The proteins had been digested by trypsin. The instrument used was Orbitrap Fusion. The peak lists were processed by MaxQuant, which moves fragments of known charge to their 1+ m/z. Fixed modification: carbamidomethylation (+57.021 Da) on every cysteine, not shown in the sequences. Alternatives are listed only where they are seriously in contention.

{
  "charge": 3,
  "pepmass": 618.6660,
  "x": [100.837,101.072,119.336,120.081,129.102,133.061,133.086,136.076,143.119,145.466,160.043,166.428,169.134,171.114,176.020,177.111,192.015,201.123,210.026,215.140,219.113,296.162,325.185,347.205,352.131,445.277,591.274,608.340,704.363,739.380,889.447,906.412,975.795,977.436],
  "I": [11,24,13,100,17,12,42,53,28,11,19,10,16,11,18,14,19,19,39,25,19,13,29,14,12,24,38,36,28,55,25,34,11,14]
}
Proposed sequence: NPIYSTGVGLLMYGLQK (90%)
Theoretical neutral mass: 1852.9757 Da | Explained intensity: 34% | Bonds covered: 5 of 16 | Order taken from the database: N1-I3, Y4-G9, G14-K17
Fragment assignments: 101.072: immonium Q, 129.102: y1-H2O, 136.076: immonium Y, 296.162: y5-NH3^2, 325.185: b3, 352.131: int. MYG, 445.277: y4, 608.340: y5, 739.380: y6, 889.447: b9